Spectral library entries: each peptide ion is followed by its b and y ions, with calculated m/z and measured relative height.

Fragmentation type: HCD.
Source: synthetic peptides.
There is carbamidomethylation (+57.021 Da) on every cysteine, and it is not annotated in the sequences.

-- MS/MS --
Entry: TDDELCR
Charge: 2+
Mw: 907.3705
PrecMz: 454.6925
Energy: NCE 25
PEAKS
175.119 / 13 [y1], 217.082 / 37 [b2], 335.150 / 7 [y2], 448.234 / 24 [y3], 577.276 / 12 [y4],
692.303 / 100 [y5], 807.330 / 30 [y6]

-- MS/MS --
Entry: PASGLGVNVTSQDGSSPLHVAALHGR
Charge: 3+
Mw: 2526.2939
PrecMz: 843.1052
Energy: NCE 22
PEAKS
169.097 / 32 [b2], 175.119 / 3 [y1], 232.140 / 9 [y2], 256.129 / 25 [b3], 313.151 / 19 [b4],
369.199 / 14 [y3], 426.235 / 67 [b5], 430.746 / 16 [y8^2], 482.283 / 7 [y4], 483.256 / 18 [b6],
535.815 / 32 [y10^2], 553.320 / 8 [y5], 579.331 / 14 [y11^2], 582.325 / 51 [b7], 624.358 / 24 [y6],
651.357 / 58 [y13^2], 696.367 / 16 [b8], 708.871 / 10 [y14^2], 723.426 / 16 [y7], 772.900 / 7 [y15^2],
795.436 / 28 [b9], 816.416 / 38 [y16^2], 860.485 / 7 [y8], 866.940 / 80 [y17^2], 896.484 / 8 [b10],
902.945 / 16 [b19^2], 916.474 / 34 [y18^2], 952.479 / 16 [b20^2], 973.496 / 83 [y19^2], 983.516 / 4 [b11],
987.998 / 6 [b21^2], 1023.030 / 23 [y20^2], 1023.516 / 23 [b22^2], 1051.541 / 100 [y21^2], 1070.622 / 9 [y10],
1136.593 / 13 [y23^2], 1180.109 / 51 [y24^2], 1215.628 / 7 [y25^2], 1226.601 / 11 [b13]

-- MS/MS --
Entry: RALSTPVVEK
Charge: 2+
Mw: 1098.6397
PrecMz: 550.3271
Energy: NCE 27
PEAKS
147.113 / 51 [y1], 276.155 / 60 [y2], 313.685 / 19 [b6^2], 363.219 / 14 [b7^2], 375.224 / 42 [y3],
412.753 / 16 [b8^2], 428.262 / 1 [b4], 477.274 / 5 [b9^2], 529.309 / 29 [b5], 571.345 / 12 [y5],
725.430 / 100 [b7], 759.425 / 2 [y7], 824.499 / 98 [b8], 943.546 / 5 [y9], 953.541 / 69 [b9]

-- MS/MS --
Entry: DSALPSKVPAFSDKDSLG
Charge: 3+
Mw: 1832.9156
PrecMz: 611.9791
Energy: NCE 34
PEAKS
189.123 / 7 [y2], 203.066 / 26 [b2], 274.103 / 74 [b3], 387.187 / 14 [b4], 470.225 / 2 [y9^2],
518.751 / 17 [y10^2], 519.277 / 19 [y5], 632.333 / 2 [y12^2], 634.304 / 11 [y6], 675.849 / 3 [y13^2],
721.336 / 27 [y7], 724.375 / 35 [y14^2], 780.917 / 5 [y15^2], 798.436 / 20 [b8], 823.407 / 2 [b16^2],
868.405 / 18 [y8], 939.442 / 13 [y9], 966.525 / 8 [b10], 1036.495 / 100 [y10], 1135.563 / 8 [y11]

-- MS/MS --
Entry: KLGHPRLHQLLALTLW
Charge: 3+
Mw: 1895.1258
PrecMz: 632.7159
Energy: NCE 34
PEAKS
205.097 / 100 [y1], 242.186 / 4 [b2], 299.208 / 2 [b3], 318.181 / 18 [y2], 436.267 / 9 [b4],
534.315 / 17 [b9^2], 590.857 / 30 [b10^2], 647.399 / 35 [b11^2], 682.917 / 65 [b12^2], 730.940 / 2 [y12^2],
739.459 / 26 [b13^2], 789.983 / 14 [b14^2], 846.525 / 5 [b15^2], 939.564 / 3 [b8]